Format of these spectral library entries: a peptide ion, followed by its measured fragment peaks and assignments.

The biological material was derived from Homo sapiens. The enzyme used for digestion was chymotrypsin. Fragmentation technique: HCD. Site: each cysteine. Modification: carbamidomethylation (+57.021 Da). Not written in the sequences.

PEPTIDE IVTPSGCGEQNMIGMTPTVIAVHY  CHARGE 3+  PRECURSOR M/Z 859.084
178.318;0.349
185.165;0.375 "a(2)"
199.108;0.063 "TP internal"
201.123;0.066 "VT internal"
213.160;0.540 "b(2)"
243.109;0.066 "QN internal"
280.166;0.064 "VTP-H2O internal"
290.117;0.084 "GMT internal"
298.176;0.070 "VTP internal"
314.208;0.341 "b(3)"
319.140;0.431 "y(2)"
411.261;0.082 "b(4)"
418.209;0.114 "y(3)"
450.253;0.194 "y(8)++"
464.288;0.065
466.183;0.073
482.298;0.161 "PTVIA internal"
489.246;0.226 "y(4)"
531.703;0.080
572.259;0.176
581.366;0.147 "PTVIAV internal"
588.209;0.095 "PSGCGE internal"
602.330;0.184 "y(5)"
637.779;0.105
642.430;0.075
701.399;0.095 "y(6)"
715.345;0.082 "b(7)"
716.267;0.114
718.424;0.117
771.407;0.064
802.446;0.100 "y(7)"
813.285;0.082
814.478;0.112
830.310;0.344
852.465;0.067
870.475;0.084
885.516;0.118
899.499;0.913 "y(8)"
901.409;0.130 "b(9)"
911.375;0.134
931.357;0.154
956.551;0.096
961.350;0.253
1000.547;0.254 "y(9)"
1007.534;0.090
1029.468;0.184 "b(10)"
1062.398;0.146
1070.595;0.188
1074.220;0.089
1074.435;0.085
1125.500;0.073 "b(11)-H2O"
1131.587;0.100 "y(10)"
1143.510;0.586 "b(11)"
1170.598;0.160 "y(11)-H2O"
1188.607;1.000 "y(11)"
1198.691;0.064
1200.623;0.073
1201.125;0.117
1256.538;0.075 "b(12)-H2O"
1257.534;0.078 "b(12)-NH3"
1274.550;0.402 "b(12)"
1301.691;0.227 "y(12)"
1327.736;0.066
1444.658;0.085 "b(14)"
Assignment confidence: 99%

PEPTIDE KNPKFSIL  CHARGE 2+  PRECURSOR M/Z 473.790
101.071;0.060
110.071;0.049
120.081;0.195 "imm. F"
129.102;0.832
132.102;0.181 "y(1)"
133.061;0.051
136.076;0.059
148.509;0.057
155.118;0.066
159.092;0.049
159.113;0.083
166.086;0.079
171.113;0.046
173.128;0.098
178.313;0.119
178.320;0.617
183.149;0.068
187.108;0.120
187.144;0.053
188.070;0.059
198.123;0.065
199.180;0.049
201.123;0.091
205.097;0.057
208.108;0.063
209.092;0.086
215.103;0.055
226.119;0.145 "b(2)-NH3"
226.155;0.162
230.077;0.072
230.113;0.060
242.150;0.083
243.134;0.069
243.145;0.096 "b(2)"
245.092;0.058
245.186;0.066 "y(2)"
288.134;0.064
288.155;0.075
316.129;0.047
322.187;0.055 "b(3)-H2O"
341.266;0.047
369.261;0.155
373.224;0.077 "PKF internal"
385.240;0.104
385.732;0.120
387.203;0.112
394.245;0.222
426.282;0.058
460.255;0.048 "PKFS internal"
483.304;0.093
534.267;0.129
545.344;0.138
555.327;0.055
573.340;0.141 "PKFSI internal"
598.331;0.504 "b(5)-NH3"
604.305;0.080
607.381;0.050 "y(5)"
609.816;0.055
684.379;0.133 "b(6)-H2O"
695.349;0.059
704.434;0.288 "y(6)"
712.373;1.000
815.478;0.054 "b(7)"
818.477;0.050 "y(7)"
Assignment confidence: 99%